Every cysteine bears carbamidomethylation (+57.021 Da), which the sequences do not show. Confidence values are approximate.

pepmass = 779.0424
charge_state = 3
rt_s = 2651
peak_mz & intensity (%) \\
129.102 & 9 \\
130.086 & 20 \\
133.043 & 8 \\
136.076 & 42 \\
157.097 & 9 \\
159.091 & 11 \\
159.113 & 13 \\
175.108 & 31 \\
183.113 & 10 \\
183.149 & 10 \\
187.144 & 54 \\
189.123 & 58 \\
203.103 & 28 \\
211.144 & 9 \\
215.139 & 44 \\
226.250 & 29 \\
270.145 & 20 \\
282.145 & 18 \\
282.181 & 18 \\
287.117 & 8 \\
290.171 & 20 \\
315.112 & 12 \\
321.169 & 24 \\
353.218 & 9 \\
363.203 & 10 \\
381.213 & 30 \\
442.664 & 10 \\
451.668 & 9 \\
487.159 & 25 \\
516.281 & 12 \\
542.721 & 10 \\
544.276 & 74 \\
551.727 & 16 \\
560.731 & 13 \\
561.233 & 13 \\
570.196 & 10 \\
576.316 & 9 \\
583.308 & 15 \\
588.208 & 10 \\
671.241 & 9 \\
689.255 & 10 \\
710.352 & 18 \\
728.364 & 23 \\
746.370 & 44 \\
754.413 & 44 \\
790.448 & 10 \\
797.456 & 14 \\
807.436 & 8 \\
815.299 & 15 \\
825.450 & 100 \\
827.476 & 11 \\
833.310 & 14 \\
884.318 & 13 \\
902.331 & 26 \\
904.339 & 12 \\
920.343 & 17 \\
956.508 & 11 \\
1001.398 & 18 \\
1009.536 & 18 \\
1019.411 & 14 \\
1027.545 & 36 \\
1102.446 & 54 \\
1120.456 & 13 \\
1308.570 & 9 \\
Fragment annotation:
mz,ion
133.043,imm. C(cam)
136.076,imm. Y
175.108,a2
189.123,y2
203.103,b2
282.145,b3-H2O
282.181,int. PLA
290.171,y3
315.112,int. PGC
381.213,int. PPSV
487.159,int. PGCGD
544.276,int. PPSVY
583.308,b6
588.208,int. PGCGDT
728.364,b7-H2O
746.370,b7
956.508,b9
1009.536,b10-H2O
1027.545,b10
1308.570,y14
Possible identities:
1. TTPPSVYPLAPGCGDTTGSSVTLG (0.90)
Elemental formula: C100H159N25O37S | Cleavages seen: 7 of 23 | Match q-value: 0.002 | Peptide ends: one end was not made by the enzyme | Order not shown by the fragments: P3-V6, P8-L9, P11-V21, L23-G24

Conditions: The sample was sourced from Homo sapiens. The sample was digested using trypsin. Fragmentation: HCD; instrument: Orbitrap Exploris 480.